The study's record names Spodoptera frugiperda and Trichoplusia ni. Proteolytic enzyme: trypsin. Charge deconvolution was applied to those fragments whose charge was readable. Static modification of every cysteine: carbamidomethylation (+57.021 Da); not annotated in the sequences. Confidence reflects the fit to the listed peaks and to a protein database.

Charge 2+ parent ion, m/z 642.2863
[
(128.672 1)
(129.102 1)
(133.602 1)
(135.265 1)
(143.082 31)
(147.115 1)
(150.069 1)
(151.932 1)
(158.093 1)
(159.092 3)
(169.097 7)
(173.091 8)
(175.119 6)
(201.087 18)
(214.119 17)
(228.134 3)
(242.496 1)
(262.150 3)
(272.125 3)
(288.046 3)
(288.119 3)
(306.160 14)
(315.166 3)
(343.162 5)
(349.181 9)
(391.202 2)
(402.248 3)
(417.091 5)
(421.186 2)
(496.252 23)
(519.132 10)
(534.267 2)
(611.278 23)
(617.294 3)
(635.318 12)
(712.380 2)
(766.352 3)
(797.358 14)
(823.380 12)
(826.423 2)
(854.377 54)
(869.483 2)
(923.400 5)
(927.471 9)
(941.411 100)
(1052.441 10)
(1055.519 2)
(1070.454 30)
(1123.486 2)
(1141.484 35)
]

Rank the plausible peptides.
AAAESGWDFSSR - 0.99

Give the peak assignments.
b2	143.082
y1-NH3	158.093
immonium W	159.092
internal AE-CO	173.091
y1	175.119
internal AE	201.087
b3	214.119
y2	262.150
internal AAE	272.125
internal AES	288.119
a4	315.166
b4	343.162
y3	349.181
y4	496.252
y5	611.278
y6	797.358
y7	854.377
y8-H2O	923.400
y8	941.411
y9-H2O	1052.441
y9	1070.454
y10-H2O	1123.486
y10	1141.484

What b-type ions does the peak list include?
b2, b3 and b4.